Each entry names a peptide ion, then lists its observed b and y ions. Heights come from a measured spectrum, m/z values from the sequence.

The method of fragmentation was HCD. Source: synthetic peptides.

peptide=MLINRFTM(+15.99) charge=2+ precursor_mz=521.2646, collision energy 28
166.053   0.12 y1;
245.132   0.41 b2;
267.101   0.07 y2;
358.216   0.04 b3;
399.202   0.08 y6^2;
414.169   0.02 y3;
455.744   0.04 y7^2;
570.270   0.06 y4;
628.360   0.04 b5;
684.313   0.46 y5;
775.428   0.05 b6;
797.397   1.00 y6;
876.476   0.09 b7;
910.482   0.22 y7

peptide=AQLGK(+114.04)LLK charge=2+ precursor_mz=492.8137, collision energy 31
147.113   0.23 y1;
200.103   0.84 b2;
260.197   0.13 y2;
313.187   0.06 b3;
373.281   0.18 y3;
393.266   0.03 y6^2;
615.419   0.11 y4;
672.440   0.66 y5;
725.430   0.05 b6;
785.524   1.00 y6;
838.515   0.04 b7

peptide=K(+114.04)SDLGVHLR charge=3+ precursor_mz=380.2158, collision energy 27
175.119   0.17 y1;
213.135   0.56 y3^2;
262.669   0.11 y4^2;
288.203   0.39 y2;
291.180   0.27 y5^2;
330.177   0.02 b2;
347.722   0.90 y6^2;
405.235   0.30 y7^2;
425.262   1.00 y3;
445.204   0.14 b3;
448.751   0.93 y8^2;
524.330   0.20 y4;
558.288   0.25 b4;
581.352   0.87 y5;
615.310   0.09 b5;
694.436   0.24 y6;
714.378   0.03 b6;
809.463   0.18 y7;
896.495   0.30 y8

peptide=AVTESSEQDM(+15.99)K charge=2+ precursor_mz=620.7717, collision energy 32
147.113   0.15 y1;
171.113   0.60 b2;
272.160   0.21 b3;
294.148   0.29 y2;
409.175   0.16 y3;
535.719   0.12 y9^2;
537.234   0.15 y4;
666.276   0.14 y5;
753.308   0.28 y6;
840.340   1.00 y7;
969.383   0.31 y8;
1070.431   0.84 y9

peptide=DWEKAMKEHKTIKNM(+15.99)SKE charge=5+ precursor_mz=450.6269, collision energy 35
148.060   0.99 y1;
276.155   0.24 y2;
302.114   0.29 b2;
312.637   0.03 y5^2;
363.187   0.24 y3;
365.534   0.09 y9^3;
376.684   0.12 y6^2;
411.220   0.27 y10^3;
428.545   0.03 b10^3;
431.156   0.05 b3;
433.226   0.14 y7^2;
454.234   0.07 y11^3;
483.750   1.00 y8^2;
496.933   0.14 y12^3;
510.223   0.12 y4;
540.613   0.16 y13^3;
542.620   0.06 b13^3;
547.797   0.15 y9^2;
564.292   0.35 y14^3;
578.266   0.04 b9^2;
606.990   0.08 y15^3;
616.327   0.11 y10^2;
624.266   0.19 y5;
630.288   0.07 b5;
650.005   0.06 y16^3;
680.848   0.09 y11^2;
744.896   0.07 y12^2;
752.361   0.13 y6;
966.492   0.05 y8

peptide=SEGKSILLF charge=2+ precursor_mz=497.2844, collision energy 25
166.086   1.00 y1;
217.082   0.23 b2;
279.170   0.46 y2;
358.203   0.08 b7^2;
414.745   0.08 b8^2;
602.314   0.18 b6;
715.398   0.97 b7;
777.487   0.41 y7;
828.483   0.78 b8

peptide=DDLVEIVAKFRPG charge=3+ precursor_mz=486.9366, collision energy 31
173.092   0.03 y2;
231.061   0.22 b2;
329.193   0.04 y3;
338.200   0.04 y6^2;
344.145   0.09 b3;
387.735   0.16 y7^2;
443.214   0.22 b4;
444.277   0.27 y8^2;
476.262   0.18 y4;
508.798   0.71 y9^2;
558.332   1.00 y10^2;
604.357   0.18 y5;
614.874   0.49 y11^2;
672.388   0.04 y12^2;
675.394   0.41 y6;
774.462   0.30 y7;
887.546   0.11 y8;
1016.589   0.10 y9